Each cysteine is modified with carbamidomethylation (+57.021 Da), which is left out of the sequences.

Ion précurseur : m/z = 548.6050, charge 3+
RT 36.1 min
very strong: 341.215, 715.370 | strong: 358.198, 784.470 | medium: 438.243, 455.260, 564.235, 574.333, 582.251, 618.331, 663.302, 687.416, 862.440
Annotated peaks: y6 (715.37), y3 (341.22), y6^2 (358.20), y7 (862.44), y4 (455.26), y5 (618.33), b5-H2O (564.24), y4-NH3 (438.24), b5 (582.25), b6-H2O (663.30)
Candidate sequences: {"STYETVTFPYNPPK": "90%"}
Mods: none
Chemical formula: C77H110N16O24
Calculated monoisotopic mass: 1642.7879 Da
Precursor mass error: +3.2 ppm
Bond coverage: 6 of 13
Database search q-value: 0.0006

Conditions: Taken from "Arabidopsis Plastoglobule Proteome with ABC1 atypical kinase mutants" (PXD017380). The specimen is from Arabidopsis thaliana. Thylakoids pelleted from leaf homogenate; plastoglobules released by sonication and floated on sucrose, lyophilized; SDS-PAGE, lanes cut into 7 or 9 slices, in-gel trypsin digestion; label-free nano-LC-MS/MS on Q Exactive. Sample details: strain: Col-0; time: 2.5 weeks growth; medium: soil, 16 hour photoperiod. The proteins had been digested by trypsin. Acquired on Q Exactive.